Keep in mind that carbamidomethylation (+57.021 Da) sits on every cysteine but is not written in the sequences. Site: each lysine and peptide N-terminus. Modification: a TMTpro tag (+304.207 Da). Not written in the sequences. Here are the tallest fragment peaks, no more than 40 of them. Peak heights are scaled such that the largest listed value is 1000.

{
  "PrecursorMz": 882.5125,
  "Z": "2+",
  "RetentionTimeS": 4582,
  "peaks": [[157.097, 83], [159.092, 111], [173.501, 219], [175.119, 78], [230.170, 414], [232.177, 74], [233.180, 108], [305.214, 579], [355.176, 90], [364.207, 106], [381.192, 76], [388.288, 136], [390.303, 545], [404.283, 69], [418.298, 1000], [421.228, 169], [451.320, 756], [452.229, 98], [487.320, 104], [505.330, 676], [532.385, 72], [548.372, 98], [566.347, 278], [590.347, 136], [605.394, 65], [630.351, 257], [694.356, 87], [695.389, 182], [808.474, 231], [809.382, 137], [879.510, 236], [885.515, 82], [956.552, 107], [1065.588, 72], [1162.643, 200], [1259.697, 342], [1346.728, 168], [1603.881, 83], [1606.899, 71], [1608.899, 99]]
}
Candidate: ISPPWALEDK - 99%
Modified residues: only the fixed ones | Chemical formula: C70[13C]14H132N14[15N]4O22 | Error: -0.6 ppm | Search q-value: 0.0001 | Protein match: Pleckstrin homology domain containing A6 (Plekha6, A0A8I6AI30) | Protein positions: 381-390 | Protein's organism: Rattus norvegicus | Precursor neutral mass: 1763.010 Da | Residues the ladder does not order: none
Peak identities:
b1: 418.298
y1: 451.320
b2: 505.330
whole tag: 305.214
a1: 390.303
y8: 1259.697
y2: 566.347
y8^2+: 630.351
y5: 879.510
y4: 808.474
y7: 1162.643
y3: 695.389
y9: 1346.728
immonium W: 159.092
b6: 956.552
b2-H2O: 487.320
PPWA internal: 452.229
PWA internal: 355.176
PPWALE internal: 694.356
b5: 885.515
PPW internal: 381.192
y6: 1065.588

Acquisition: Source species: Rattus norvegicus. The sample: material: whole brain. The protease here was trypsin. Spectra from Orbitrap Fusion, fragmentation method HCD.